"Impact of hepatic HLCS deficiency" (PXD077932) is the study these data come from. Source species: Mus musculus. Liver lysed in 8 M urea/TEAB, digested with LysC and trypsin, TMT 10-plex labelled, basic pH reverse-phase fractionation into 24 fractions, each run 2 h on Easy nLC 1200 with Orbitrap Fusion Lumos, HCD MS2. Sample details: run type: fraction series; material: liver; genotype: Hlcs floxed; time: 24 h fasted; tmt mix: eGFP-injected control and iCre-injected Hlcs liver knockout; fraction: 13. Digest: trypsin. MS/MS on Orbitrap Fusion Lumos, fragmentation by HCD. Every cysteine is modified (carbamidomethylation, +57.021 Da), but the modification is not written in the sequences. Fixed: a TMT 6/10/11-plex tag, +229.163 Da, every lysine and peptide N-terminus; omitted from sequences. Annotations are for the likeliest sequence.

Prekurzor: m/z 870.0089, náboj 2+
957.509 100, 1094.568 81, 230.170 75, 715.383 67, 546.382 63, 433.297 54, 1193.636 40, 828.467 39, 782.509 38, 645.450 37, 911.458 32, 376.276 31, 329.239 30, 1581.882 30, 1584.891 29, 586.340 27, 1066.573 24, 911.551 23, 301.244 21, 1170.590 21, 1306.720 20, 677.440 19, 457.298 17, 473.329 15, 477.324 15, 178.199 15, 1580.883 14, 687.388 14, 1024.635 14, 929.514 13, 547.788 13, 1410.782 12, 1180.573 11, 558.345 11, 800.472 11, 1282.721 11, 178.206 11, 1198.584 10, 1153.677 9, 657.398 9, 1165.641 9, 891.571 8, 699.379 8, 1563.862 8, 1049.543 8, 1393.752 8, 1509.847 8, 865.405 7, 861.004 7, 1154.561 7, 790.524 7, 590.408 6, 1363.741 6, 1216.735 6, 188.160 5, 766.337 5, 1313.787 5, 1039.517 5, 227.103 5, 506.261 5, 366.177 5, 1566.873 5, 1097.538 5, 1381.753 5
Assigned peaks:
y1 376.28
y2 433.30
y3 546.38
y4 645.45
y5 782.51
y6 911.55
y7 1024.64
y8 1153.68
y9 1282.72
y10 1410.78
b1 329.24
b2 457.30
b3 586.34
b4 715.38
b5 828.47
b6 957.51
b7 1094.57
b7 2+ 547.79
b8 1193.64
b9 1306.72
b10 1363.74
y10-NH3 1393.75
a1 301.24
a3 558.35
a4 687.39
a5 800.47
a6 929.51
a7 1066.57
a8 1165.64
parent-H2O 2+ 861.00
int(EHV) 366.18
tag ion 230.17
Top hit: VQEEIEHVIGK, probability 0.99
PTMs: only the fixed ones | Elemental formula: C72[13C]8H133N17[15N]2O23 | Mass error: +0.1 ppm | Intensity explained: 73% | Precursor neutral mass: 1738.003 Da